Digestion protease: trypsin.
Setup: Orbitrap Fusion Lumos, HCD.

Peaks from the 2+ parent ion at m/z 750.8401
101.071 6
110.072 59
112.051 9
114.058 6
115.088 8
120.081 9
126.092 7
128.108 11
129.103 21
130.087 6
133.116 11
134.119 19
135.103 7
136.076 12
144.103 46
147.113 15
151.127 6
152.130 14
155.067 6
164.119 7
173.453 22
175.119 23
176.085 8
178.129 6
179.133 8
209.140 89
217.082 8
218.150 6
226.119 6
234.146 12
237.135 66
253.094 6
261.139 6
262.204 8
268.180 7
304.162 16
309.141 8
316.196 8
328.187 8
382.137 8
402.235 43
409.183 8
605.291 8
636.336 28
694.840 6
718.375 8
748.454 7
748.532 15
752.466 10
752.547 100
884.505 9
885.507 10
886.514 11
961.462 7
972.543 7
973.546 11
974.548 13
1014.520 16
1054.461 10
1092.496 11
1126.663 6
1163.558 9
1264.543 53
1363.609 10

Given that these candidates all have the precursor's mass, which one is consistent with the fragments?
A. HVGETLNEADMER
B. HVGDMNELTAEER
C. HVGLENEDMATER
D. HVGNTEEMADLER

Answer B: HVGDMNELTAEER.

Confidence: 99%
Explained peaks: 209.14 = a2 | 237.14 = b2 | 110.07 = immonium H | 1264.54 = y11 | 175.12 = y1 | 304.16 = y2 | 1092.50 = y9 | 1363.61 = y12 | 409.18 = b4 | 605.29 = y5 | 718.38 = y6 | 961.46 = y8